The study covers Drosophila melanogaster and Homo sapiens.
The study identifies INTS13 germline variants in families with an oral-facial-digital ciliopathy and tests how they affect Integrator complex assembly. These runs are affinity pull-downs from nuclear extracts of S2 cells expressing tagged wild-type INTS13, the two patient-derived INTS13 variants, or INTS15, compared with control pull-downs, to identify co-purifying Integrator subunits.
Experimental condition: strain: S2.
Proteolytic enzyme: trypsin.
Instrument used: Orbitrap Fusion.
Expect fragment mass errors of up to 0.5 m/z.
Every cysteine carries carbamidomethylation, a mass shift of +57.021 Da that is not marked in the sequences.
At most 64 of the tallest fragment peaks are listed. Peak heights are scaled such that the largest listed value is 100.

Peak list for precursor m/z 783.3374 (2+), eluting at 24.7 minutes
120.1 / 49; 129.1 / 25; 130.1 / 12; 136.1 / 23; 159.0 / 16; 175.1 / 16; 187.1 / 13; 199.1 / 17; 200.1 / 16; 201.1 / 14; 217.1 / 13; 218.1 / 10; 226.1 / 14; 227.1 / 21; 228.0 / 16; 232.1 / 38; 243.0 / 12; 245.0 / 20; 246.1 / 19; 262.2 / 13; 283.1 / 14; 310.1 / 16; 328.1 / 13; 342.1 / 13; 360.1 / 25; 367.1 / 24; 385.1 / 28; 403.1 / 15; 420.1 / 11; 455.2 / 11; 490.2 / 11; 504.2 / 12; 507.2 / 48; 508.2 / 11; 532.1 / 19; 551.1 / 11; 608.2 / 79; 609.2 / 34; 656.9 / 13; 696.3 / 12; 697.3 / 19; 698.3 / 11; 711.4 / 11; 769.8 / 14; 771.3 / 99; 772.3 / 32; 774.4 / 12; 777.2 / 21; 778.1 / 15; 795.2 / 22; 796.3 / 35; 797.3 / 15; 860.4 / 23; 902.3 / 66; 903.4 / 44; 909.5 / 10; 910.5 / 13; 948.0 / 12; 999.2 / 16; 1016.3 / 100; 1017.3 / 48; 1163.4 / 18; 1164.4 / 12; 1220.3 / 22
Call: EDTGFNMYTFQGR, 99%
Mods: none
Precursor mass error: -0.9 ppm
Explained intensity: 63%
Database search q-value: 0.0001
Source protein: Eukaryotic translation initiation factor 3 subunit B (eIF3b, Q0E940)
Species: Drosophila melanogaster
Measured neutral mass: 1564.660 Da
Order taken from the database: E1-D2, T3-G4
Peak annotations:
120.1 / 49 imm. F; 129.1 / 25 n/a; 130.1 / 12 n/a; 136.1 / 23 imm. Y; 159.0 / 16 n/a; 175.1 / 16 y1; 187.1 / 13 n/a; 199.1 / 17 n/a; 200.1 / 16 n/a; 201.1 / 14 n/a; 217.1 / 13 a2; 218.1 / 10 n/a; 226.1 / 14 n/a; 227.1 / 21 b2-H2O; 228.0 / 16 n/a; 232.1 / 38 y2; 243.0 / 12 n/a; 245.0 / 20 b2; 246.1 / 19 n/a; 262.2 / 13 n/a; 283.1 / 14 n/a; 310.1 / 16 n/a; 328.1 / 13 b3-H2O; 342.1 / 13 y3-H2O; 360.1 / 25 y3; 367.1 / 24 n/a; 385.1 / 28 b4-H2O; 403.1 / 15 b4; 420.1 / 11 n/a; 455.2 / 11 n/a; 490.2 / 11 n/a; 504.2 / 12 n/a; 507.2 / 48 y4; 508.2 / 11 y4 isotope; 532.1 / 19 b5-H2O; 551.1 / 11 n/a; 608.2 / 79 y5; 609.2 / 34 y5 isotope; 656.9 / 13 n/a; 696.3 / 12 n/a; 697.3 / 19 n/a; 698.3 / 11 n/a; 711.4 / 11 n/a; 769.8 / 14 n/a; 771.3 / 99 y6; 772.3 / 32 y6 isotope; 774.4 / 12 precursor-H2O^2+; 777.2 / 21 b7-H2O; 778.1 / 15 n/a; 795.2 / 22 b7; 796.3 / 35 n/a; 797.3 / 15 n/a; 860.4 / 23 n/a; 902.3 / 66 y7; 903.4 / 44 y7 isotope; 909.5 / 10 n/a; 910.5 / 13 n/a; 948.0 / 12 n/a; 999.2 / 16 n/a; 1016.3 / 100 y8; 1017.3 / 48 y8 isotope; 1163.4 / 18 y9; 1164.4 / 12 y9 isotope; 1220.3 / 22 n/a